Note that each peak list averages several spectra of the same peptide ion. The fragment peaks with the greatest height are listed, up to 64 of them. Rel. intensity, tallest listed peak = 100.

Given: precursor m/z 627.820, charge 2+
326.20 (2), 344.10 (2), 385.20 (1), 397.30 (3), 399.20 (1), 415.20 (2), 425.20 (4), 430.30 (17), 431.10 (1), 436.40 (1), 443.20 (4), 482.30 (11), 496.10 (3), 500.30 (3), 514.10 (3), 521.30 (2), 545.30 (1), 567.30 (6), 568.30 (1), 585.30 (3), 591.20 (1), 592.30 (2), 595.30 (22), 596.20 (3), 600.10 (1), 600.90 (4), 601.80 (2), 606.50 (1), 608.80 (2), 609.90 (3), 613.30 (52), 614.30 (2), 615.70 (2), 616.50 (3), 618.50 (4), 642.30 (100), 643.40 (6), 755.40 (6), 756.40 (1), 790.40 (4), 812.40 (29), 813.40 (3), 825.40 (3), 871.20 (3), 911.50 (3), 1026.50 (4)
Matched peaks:
642.30 → y6
613.30 → b6
812.40 → y8
595.30 → b6-H2O
430.30 → y4
482.30 → b5-H2O
643.40 → y6 M+1
755.40 → y7
1026.50 → y10
443.20 → b4
425.20 → b4-H2O
813.40 → y8 M+1
585.30 → a6
825.40 → b8
911.50 → y9
500.30 → b5
596.20 → b6-H2O M+1
614.30 → b6 M+1
326.20 → b3-H2O
344.10 → b3
545.30 → y5
431.10 → y4 M+1
756.40 → y7 M+1
Sequence: EVDVGIPDPTGR
Match probability: 99%
Runners-up: -
Mods: none; Molecular formula: C53H87N15O20; Theoretical neutral mass: 1253.6252 Da; Share of listed intensity explained: 84%; From protein: Cell division cycle protein 48 (cdc48, Q9P3A7); Location: 386-397; Protein's organism: Schizosaccharomyces pombe; Residues the ladder does not order: E1-V2, P9-R12

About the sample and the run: The biological source of the sample is Schizosaccharomyces pombe. Which fragmentation method? CID. MS2 resolution: low (0.5 m/z tolerance).